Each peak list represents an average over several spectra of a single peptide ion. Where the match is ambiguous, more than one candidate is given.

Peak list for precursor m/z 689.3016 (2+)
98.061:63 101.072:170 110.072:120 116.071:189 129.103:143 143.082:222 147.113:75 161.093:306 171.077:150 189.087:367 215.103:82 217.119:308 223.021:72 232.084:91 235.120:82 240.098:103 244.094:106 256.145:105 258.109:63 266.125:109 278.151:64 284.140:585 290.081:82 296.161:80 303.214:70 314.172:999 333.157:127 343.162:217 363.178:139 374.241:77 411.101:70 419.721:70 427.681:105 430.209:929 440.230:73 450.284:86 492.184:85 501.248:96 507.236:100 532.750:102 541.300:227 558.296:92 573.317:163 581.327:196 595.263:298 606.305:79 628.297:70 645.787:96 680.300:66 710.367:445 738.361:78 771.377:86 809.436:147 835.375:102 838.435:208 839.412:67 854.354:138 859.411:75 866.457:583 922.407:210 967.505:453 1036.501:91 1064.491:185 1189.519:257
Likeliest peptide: STC(+119.00)TGVEMFRK (99%)
Chemical formula: C55H92N16O19S3
Share of listed intensity explained: 34%
Assigned peaks:
ion	m/z
y1-H2O	129.103
y1	147.113
a2	161.093
b2-H2O	171.077
b2	189.087
y2	303.214
b3	411.101
y3	450.284
internal VEMF	507.236
y4	581.327
y9++	595.263
y10++	645.787
p-H2O++	680.300
y5	710.367
y6	809.436
y7	866.457
y8	967.505
y9	1189.519

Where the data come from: Taxon: Escherichia coli. MS/MS fragmentation: HCD.